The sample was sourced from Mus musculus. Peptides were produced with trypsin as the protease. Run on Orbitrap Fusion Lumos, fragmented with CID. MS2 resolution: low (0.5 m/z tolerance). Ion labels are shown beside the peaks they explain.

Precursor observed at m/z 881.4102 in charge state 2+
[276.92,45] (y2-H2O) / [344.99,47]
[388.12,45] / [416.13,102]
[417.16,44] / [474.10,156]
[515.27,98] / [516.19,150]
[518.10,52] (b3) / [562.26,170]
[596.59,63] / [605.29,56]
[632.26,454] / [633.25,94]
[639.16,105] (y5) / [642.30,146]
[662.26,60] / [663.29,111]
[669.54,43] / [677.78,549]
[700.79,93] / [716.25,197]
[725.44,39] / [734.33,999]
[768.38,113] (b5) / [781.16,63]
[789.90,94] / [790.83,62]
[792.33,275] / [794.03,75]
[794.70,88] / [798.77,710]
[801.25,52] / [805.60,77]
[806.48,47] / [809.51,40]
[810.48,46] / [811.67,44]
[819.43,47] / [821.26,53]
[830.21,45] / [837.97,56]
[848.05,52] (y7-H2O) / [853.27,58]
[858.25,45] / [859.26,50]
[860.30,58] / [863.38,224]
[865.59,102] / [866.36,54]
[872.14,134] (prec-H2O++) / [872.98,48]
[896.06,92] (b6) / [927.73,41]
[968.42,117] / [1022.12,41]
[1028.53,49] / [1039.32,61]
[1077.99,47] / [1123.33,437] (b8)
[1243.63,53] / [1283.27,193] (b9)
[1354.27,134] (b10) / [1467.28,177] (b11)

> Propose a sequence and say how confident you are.
[TMT6plex]-GC[Carbamidomethyl]ASYQNLC[Carbamidomethyl]ALEF 99%

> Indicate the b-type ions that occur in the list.
b3, b5, b6, b8, b9, b10 and b11.

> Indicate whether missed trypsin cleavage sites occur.
Zero missed sites.

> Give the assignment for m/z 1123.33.
m/z: 1123.33 | Ion: b8 | Description: the first 8 residues (GCASYQNL), charge 1+

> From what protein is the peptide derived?
EP1 (Lypd8l, Q6YI28), residues 74 to 86.